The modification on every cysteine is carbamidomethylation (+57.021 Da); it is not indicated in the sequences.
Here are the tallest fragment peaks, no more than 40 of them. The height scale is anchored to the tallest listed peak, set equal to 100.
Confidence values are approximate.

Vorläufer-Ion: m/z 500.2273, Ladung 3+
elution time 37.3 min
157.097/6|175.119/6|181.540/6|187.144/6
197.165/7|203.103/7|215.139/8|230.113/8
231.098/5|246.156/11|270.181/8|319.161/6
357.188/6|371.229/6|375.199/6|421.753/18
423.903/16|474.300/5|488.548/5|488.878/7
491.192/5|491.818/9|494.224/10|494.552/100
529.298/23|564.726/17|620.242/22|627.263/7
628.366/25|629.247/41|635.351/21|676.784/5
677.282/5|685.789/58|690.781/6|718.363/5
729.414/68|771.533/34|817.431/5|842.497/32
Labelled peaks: 175.119: y1, 246.156: y2, 375.199: y3, 491.192: y8²⁺, 564.726: y9²⁺, 629.247: y10²⁺, 685.789: y11²⁺, 371.229: b3, 627.263: b10²⁺, 357.188: y3-H2O, 620.242: y10-H2O²⁺, 676.784: y11-H2O²⁺, 677.282: y11-NH3²⁺, 494.224: parent-H2O³⁺, 494.552: parent-NH3³⁺
Candidate: KIEFPMPNEEAR + a calcium ion in place of two protons (+37.947 Da) (site open) [probable, 90%]
Protein's organism: Homo sapiens; Neutral mass: 1497.660 Da

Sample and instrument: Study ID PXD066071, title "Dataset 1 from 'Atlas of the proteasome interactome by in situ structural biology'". Derived from Homo sapiens. Sample details: treatment: in situ SDA crosslinking with UV; fraction: SEC fraction 10. Digested with trypsin. The spectra were recorded on Orbitrap Eclipse.